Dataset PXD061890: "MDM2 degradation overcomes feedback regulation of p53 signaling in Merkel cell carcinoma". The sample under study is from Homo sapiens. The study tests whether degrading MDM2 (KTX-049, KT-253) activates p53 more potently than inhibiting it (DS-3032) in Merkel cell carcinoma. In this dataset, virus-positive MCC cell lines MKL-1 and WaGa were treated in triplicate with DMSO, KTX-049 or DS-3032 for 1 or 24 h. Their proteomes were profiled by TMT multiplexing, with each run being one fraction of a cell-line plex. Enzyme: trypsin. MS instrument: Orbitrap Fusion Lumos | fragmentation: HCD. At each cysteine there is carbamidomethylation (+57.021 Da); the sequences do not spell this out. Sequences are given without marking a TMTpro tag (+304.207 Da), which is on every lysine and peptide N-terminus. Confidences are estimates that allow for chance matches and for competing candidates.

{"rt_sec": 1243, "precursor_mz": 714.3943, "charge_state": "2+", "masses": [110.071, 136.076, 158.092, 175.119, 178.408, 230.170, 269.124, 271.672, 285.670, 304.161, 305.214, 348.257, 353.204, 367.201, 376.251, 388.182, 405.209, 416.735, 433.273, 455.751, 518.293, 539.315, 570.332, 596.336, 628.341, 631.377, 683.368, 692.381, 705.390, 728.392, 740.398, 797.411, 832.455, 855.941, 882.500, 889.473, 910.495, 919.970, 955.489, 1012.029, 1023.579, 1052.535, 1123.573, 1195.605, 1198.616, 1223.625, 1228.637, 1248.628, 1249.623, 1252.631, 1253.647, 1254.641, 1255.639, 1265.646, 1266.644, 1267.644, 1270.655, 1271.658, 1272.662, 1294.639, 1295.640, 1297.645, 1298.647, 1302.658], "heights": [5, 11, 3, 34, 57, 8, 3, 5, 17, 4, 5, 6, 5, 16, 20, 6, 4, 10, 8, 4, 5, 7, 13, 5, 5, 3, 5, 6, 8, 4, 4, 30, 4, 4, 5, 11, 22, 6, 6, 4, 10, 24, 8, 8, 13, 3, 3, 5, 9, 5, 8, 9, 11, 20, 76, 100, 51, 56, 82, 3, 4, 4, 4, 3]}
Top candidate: AYGSNLLTER
Posterior probability: 99%
Elemental formula: C56[13C]7H103N15[15N]2O20; Theoretical neutral mass: 1426.7741 Da; Mass error: -0.0 ppm; Intensity explained: 26%; Cleavages seen: 9 of 9; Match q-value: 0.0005; Neutral mass: 1426.774 Da; Peptide ends: one end was not made by the enzyme; Stretches of unproven order: none
Peaks accounted for: {"y1": 175.119, "y2": 304.161, "y3": 405.209, "y4": 518.293, "y5": 631.377, "y7": 832.455, "y8": 889.473, "y9": 1052.535, "b1": 376.251, "b2": 539.315, "b3": 596.336, "b4": 683.368, "b5": 797.411, "b6": 910.495, "b7": 1023.579, "y1-NH3": 158.092, "y3-NH3": 388.182, "y6-NH3": 728.392, "a1": 348.257, "a6": 882.500, "prec-H2O^2": 705.390, "Imm-Y": 136.076, "cleaved tag": 305.214}